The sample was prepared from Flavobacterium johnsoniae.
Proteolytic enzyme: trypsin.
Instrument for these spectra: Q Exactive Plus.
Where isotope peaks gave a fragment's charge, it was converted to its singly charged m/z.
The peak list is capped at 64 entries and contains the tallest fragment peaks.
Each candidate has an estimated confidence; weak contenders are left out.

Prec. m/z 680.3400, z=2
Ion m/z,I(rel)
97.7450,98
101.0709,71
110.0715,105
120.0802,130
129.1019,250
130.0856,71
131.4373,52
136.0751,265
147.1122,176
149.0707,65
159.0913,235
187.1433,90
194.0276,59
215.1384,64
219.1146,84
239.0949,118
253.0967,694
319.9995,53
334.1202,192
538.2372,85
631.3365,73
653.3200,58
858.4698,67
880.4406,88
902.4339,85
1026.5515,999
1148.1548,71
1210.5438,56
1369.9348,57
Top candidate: WM[Oxidation]PAGGIEQNIK
Conf.: 85%
Next best: none of these (15%)
PTMs: oxidation on M2
Share of listed intensity explained: 47%
Bonds covered: 4 of 11
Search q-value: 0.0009
Order not shown by the fragments: W1-M2, P3-A4, G5-I7, E8-I11
Ions assigned:
m/z 147.1122: y1+
m/z 631.3365: y5+
m/z 858.4698: y8+
m/z 1026.5515: y10+
m/z 334.1202: b2+
m/z 129.1019: y1-H2O+
m/z 130.0856: y1-NH3+
m/z 101.0709: immonium Q
m/z 159.0913: immonium W